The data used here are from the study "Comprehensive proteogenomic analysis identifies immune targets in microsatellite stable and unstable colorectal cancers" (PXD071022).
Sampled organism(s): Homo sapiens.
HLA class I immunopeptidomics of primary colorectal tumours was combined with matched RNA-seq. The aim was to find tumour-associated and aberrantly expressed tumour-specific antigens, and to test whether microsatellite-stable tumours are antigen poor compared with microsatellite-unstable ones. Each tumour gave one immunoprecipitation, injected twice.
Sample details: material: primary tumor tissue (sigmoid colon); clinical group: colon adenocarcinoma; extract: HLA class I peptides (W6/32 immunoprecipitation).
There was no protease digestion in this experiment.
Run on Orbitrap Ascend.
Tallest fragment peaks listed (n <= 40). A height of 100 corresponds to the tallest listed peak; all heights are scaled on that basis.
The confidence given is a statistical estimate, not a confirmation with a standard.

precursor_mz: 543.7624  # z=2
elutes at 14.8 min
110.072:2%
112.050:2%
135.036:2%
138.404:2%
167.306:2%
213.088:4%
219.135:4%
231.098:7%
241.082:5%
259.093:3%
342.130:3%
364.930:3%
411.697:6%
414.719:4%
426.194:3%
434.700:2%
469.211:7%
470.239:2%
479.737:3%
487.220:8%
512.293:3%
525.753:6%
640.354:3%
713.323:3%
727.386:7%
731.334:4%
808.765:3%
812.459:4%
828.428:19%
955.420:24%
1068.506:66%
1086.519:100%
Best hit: EETSQRHSL
Probability: 0.99
Modifications: none
Intensity explained: 64%
Bond coverage: 7 of 8
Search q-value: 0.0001
Organism: Homo sapiens
Measured neutral mass: 1085.510 Da
Order not shown by the fragments: none
Assigned peaks: 1086.519 [prec]; 955.420 [b8]; 828.428 [y7]; 469.211 [b8-H2O²⁺]; 727.386 [y6]; 231.098 [a2]; 241.082 [b2-H2O]; 731.334 [b6]; 414.719 [y7²⁺]; 219.135 [y2]; 713.323 [b6-H2O]; 259.093 [b2]; 640.354 [y5]; 512.293 [y4]; 342.130 [b3-H2O]; 470.239 [y8-H2O²⁺]; 434.700 [b7²⁺]; 110.072 [imm H]